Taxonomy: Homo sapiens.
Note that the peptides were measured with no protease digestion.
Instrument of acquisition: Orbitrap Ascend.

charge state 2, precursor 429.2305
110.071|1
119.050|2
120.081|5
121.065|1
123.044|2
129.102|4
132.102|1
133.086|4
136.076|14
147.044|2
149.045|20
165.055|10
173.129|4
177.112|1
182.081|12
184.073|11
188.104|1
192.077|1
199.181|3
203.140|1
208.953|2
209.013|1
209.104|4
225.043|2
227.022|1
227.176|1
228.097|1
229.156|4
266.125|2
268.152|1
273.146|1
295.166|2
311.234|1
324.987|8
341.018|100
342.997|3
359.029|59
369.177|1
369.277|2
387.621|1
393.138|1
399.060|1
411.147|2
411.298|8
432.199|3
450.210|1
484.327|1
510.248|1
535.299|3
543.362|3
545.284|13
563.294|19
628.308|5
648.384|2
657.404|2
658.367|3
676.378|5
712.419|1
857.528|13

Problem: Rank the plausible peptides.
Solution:
1. AHGPSILY (prob. 99%)

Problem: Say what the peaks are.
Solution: [(182.081, "y1"), (295.166, "y2"), (209.104, "b2"), (266.125, "b3"), (450.210, "b5"), (563.294, "b6"), (676.378, "b7"), (432.199, "b5-H2O"), (545.284, "b6-H2O"), (273.146, "b6-H2O^2"), (658.367, "b7-H2O"), (535.299, "a6"), (648.384, "a7"), (110.071, "imm(H)"), (136.076, "imm(Y)")]

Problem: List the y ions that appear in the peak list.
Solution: y1 and y2.

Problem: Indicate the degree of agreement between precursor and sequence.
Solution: A theoretical m/z of 429.2294 puts the error at +2.5 ppm.

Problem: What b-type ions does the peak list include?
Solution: b2, b3, b5, b6 and b7.

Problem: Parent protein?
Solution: SH3 domain-binding protein 4 (SH3BP4, Q9P0V3), residues 455 to 462.